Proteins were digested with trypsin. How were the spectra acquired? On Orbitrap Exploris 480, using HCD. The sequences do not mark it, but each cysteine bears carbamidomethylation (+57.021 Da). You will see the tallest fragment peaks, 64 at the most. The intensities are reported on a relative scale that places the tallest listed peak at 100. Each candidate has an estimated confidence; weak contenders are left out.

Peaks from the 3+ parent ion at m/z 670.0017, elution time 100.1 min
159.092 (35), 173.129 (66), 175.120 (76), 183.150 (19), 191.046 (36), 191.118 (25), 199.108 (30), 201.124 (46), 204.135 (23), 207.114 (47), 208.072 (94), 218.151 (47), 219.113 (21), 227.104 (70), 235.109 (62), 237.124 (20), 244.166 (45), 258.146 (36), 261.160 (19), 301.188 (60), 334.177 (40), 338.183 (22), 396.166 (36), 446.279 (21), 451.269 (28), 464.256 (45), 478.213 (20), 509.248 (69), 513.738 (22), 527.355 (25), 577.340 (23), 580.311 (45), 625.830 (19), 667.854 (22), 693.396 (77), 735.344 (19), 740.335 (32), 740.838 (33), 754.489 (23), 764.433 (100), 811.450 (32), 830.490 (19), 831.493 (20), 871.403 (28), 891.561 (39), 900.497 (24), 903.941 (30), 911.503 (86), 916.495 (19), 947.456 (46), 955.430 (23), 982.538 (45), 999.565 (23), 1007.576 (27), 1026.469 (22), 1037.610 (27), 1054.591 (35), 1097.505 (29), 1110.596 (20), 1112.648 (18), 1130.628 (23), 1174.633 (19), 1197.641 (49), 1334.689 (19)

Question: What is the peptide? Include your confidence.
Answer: SNHGIPEYGAAFALELYR [0.99]

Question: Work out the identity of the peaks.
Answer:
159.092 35 unknown
173.129 66 unknown
175.120 76 y1+
183.150 19 unknown
191.046 36 unknown
191.118 25 unknown
199.108 30 unknown
201.124 46 unknown
204.135 23 unknown
207.114 47 unknown
208.072 94 unknown
218.151 47 unknown
219.113 21 unknown
227.104 70 unknown
235.109 62 unknown
237.124 20 unknown
244.166 45 unknown
258.146 36 unknown
261.160 19 unknown
301.188 60 unknown
334.177 40 unknown
338.183 22 y2+
396.166 36 b4+
446.279 21 unknown
451.269 28 y3+
464.256 45 unknown
478.213 20 b9++
509.248 69 b5+
513.738 22 b10++
527.355 25 unknown
577.340 23 unknown
580.311 45 y4+
625.830 19 unknown
667.854 22 unknown
693.396 77 y5+
735.344 19 b7+
740.335 32 unknown
740.838 33 unknown
754.489 23 unknown
764.433 100 y6+
811.450 32 unknown
830.490 19 unknown
831.493 20 unknown
871.403 28 unknown
891.561 39 unknown
900.497 24 unknown
903.941 30 unknown
911.503 86 y7+
916.495 19 unknown
947.456 46 unknown
955.430 23 b9+
982.538 45 y8+
999.565 23 unknown
1007.576 27 unknown
1026.469 22 b10+
1037.610 27 unknown
1054.591 35 unknown
1097.505 29 b11+
1110.596 20 y10+
1112.648 18 unknown
1130.628 23 unknown
1174.633 19 unknown
1197.641 49 unknown
1334.689 19 unknown
Probable co-eluting peptide: LSGGGDWHCAYLLLYGPK, 3+, precursor 669.67. Ions: b2+ 201.124, y2+ 244.166, b3+ 258.146, y3+ 301.188, y5+ 577.340, y9+ 1037.610, y10+ 1197.641, y11+ 1334.689